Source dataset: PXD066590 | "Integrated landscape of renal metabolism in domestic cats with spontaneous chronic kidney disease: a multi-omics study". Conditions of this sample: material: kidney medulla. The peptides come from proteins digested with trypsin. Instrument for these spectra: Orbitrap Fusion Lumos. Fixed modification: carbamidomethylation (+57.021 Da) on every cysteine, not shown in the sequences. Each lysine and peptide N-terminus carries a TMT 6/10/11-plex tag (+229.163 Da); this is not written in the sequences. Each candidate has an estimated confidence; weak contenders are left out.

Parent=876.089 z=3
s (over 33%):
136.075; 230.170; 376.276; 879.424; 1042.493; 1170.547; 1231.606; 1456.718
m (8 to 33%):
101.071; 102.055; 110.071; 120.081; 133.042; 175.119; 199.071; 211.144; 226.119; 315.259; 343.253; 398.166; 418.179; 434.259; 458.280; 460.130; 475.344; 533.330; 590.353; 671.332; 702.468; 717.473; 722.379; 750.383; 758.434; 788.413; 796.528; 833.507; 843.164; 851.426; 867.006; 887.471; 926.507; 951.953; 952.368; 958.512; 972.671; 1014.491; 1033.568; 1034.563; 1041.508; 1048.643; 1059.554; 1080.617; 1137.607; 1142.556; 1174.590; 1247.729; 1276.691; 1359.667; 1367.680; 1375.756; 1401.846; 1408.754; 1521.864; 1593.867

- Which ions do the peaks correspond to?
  [(101.071, "Q immonium"), (102.055, "E immonium"), (120.081, "F immonium"), (133.042, "C(cam) immonium"), (136.075, "Y immonium"), (175.119, "y1"), (226.119, "QP internal"), (230.170, "tag ion"), (398.166, "PQGD internal"), (434.259, "b2"), (533.330, "b3"), (590.353, "b4"), (671.332, "y12-H2O^2"), (750.383, "b5"), (758.434, "y6"), (851.426, "a6"), (879.424, "b6"), (887.471, "y7"), (958.512, "y8"), (1014.491, "a7"), (1042.493, "b7"), (1059.554, "y9"), (1142.556, "a8"), (1170.547, "b8"), (1174.590, "y10"), (1231.606, "y11"), (1359.667, "y12"), (1456.718, "y13")]

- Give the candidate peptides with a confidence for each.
  GFVGCEYQPQGDTAEGLNWLR
Confidence: 99%

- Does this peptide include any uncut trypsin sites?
  None were missed.

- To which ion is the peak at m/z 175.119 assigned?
  It is y1 at m/z 175.119: the last residue (R), charge 1+.